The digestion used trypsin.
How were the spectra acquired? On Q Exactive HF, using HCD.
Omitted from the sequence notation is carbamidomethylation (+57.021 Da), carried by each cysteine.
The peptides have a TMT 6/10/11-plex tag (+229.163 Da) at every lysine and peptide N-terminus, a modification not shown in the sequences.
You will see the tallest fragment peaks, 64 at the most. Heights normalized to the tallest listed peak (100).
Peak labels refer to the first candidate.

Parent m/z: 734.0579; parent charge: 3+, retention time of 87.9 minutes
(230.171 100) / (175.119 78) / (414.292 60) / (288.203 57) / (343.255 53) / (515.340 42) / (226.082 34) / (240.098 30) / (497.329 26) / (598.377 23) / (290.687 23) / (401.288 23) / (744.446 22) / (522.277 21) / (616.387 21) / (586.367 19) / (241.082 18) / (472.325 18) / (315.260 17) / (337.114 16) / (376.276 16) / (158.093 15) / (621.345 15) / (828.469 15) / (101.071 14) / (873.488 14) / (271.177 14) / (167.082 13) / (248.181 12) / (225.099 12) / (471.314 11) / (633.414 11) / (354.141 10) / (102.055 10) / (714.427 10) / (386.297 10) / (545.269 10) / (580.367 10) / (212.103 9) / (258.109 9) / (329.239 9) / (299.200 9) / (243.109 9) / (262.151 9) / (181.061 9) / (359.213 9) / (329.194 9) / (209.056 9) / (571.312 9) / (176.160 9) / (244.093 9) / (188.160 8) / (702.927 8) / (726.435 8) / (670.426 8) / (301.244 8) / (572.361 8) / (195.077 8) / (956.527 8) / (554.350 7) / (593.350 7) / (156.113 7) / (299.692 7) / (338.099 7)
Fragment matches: 175.119 [y1] | 288.203 [y2] | 401.288 [y3] | 472.325 [y4] | 586.367 [y5] | 714.427 [y6] | 828.469 [y7] | 956.527 [y8] | 343.255 [b1] | 414.292 [b2] | 515.340 [b3] | 616.387 [b4] | 744.446 [b5] | 873.488 [b6] | 158.093 [y1-NH3] | 271.177 [y2-NH3] | 497.329 [b3-H2O] | 598.377 [b4-H2O] | 726.435 [b5-H2O] | 315.260 [a1] | 386.297 [a2] | 226.082 [internal NE-H2O] | 240.098 [internal QE-H2O] | 243.109 [internal QN] | 244.093 [internal NE] | 258.109 [internal QE] | 101.071 [immonium Q] | 102.055 [immonium E] | 230.171 [tag ion]
Suggested sequence: LATTQEQNEQNQNAILR
Estimated confidence: very strong
Other candidates: none found
Modified residues: only the fixed ones
Bond coverage: 14 of 16
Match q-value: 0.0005
Precursor neutral mass: 2199.152 Da